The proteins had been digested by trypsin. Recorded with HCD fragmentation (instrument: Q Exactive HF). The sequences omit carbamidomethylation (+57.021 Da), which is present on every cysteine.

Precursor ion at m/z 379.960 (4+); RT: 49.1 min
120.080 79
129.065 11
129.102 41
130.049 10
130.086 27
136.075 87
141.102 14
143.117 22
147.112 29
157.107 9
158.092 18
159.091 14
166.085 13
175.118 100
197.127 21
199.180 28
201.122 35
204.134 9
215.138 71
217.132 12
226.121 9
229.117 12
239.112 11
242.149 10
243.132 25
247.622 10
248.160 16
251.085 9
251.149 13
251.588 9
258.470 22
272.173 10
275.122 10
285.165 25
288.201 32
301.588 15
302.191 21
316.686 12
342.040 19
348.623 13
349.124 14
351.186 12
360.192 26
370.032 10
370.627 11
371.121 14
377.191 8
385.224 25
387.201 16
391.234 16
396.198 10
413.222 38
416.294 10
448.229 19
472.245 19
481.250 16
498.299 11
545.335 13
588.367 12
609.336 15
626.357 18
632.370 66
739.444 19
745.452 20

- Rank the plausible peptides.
  RQQMDLISELKR [0.99]

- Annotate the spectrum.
  175.12 is y1, 416.29 is y3, 545.34 is y4, 632.37 is y5, 316.69 is y5 2+, 745.45 is y6, 285.17 is b2, 413.22 is b3, 157.11 is y1-H2O, 158.09 is y1-NH3, 396.20 is b3-NH3, 385.22 is a3